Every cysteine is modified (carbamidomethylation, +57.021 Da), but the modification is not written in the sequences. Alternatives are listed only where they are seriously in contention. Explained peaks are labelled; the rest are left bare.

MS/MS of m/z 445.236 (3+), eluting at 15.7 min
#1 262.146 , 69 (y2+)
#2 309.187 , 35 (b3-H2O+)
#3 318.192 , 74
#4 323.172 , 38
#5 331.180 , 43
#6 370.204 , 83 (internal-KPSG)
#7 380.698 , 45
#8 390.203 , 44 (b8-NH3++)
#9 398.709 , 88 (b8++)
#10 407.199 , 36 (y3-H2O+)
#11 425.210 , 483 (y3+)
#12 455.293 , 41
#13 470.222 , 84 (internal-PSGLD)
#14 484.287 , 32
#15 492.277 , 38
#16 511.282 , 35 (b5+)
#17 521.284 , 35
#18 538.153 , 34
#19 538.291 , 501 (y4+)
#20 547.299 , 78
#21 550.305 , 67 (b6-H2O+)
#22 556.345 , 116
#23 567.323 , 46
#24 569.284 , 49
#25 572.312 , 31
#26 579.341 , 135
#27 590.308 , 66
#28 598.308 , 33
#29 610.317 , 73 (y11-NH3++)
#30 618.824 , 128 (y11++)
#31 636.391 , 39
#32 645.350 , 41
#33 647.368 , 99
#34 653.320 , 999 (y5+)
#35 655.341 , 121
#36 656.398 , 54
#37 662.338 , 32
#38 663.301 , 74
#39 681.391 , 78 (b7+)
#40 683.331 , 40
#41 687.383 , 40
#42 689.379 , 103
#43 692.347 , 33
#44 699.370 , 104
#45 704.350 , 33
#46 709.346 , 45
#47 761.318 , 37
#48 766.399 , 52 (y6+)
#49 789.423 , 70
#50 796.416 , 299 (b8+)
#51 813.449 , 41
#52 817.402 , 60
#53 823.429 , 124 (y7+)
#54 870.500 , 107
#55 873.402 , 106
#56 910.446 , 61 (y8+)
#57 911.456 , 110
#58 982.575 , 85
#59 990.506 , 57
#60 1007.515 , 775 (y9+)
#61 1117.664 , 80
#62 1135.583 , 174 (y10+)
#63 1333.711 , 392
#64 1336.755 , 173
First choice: PTKPSGLDLYSR
Match confidence: 99%
Modified residues: none | Share of listed intensity explained: 58% | Backbone bonds with an ion: 10 of 11 | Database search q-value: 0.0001 | Protein: Mitochondrial phosphate carrier protein (PDIGIT_LOCUS9679, A0A9W4XT27) | Residues: 27-38 | Observed mass: 1332.686 Da | Termini: one end was not made by the enzyme

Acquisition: The biological material was derived from Periconia digitata. Sample conditions: strain: Y3 (CNCM I-4278); material: mycelium. Proteins were proteolysed with trypsin. MS/MS acquired on timsTOF Pro.